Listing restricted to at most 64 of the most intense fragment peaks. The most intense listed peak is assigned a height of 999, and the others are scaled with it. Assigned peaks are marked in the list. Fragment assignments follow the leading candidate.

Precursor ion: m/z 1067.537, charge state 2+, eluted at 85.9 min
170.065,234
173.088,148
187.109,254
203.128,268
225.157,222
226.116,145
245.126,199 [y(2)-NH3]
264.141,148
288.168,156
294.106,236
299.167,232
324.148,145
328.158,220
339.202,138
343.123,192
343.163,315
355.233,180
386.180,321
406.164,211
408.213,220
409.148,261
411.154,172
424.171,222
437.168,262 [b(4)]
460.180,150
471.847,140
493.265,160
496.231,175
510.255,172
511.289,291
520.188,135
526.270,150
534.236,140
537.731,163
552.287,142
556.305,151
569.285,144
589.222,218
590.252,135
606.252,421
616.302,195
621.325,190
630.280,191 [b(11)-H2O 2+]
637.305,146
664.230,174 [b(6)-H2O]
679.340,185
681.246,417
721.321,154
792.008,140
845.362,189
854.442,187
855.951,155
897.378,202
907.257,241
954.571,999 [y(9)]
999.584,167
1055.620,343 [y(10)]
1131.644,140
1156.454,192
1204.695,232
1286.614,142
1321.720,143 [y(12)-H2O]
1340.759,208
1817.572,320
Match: ESGYNMIHFTPLQALGLSR
Estimated probability: 0.60

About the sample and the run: organism=Rattus norvegicus. Sample details: strain: Sprague-Dawley; material: liver tissue. The digest was prepared with trypsin. Acquisition was done on impact II.